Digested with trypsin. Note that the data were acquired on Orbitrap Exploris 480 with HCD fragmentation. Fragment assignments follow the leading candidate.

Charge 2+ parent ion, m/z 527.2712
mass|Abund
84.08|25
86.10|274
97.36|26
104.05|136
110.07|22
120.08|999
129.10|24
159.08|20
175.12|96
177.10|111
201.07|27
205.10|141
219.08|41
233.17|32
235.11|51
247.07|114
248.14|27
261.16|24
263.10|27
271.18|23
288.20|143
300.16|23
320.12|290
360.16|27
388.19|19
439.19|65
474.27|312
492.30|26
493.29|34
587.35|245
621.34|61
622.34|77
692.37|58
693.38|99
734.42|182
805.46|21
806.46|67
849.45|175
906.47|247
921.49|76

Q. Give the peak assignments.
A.
86.10 imm. L/I
120.08 imm. F
175.12 y(1)
177.10 a(2)
205.10 b(2)
233.17 FL-CO internal
235.11 DF-CO internal
261.16 FL internal
263.10 DF internal
271.18 y(2)-NH3
288.20 y(2)
300.16 LGE internal
320.12 b(3)
474.27 y(4)
587.35 y(5)
734.42 y(6)
849.45 y(7)
906.47 y(8)

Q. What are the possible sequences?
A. FGDFLGEIR
Probability correct: 99%
Apparently also in the isolation window: MDLAEAVFR, charge 2, m/z 526.26; its peaks: b(2) 247.07, b(3) 360.16, y(5) 621.34, y(6) 692.37, y(7) 805.46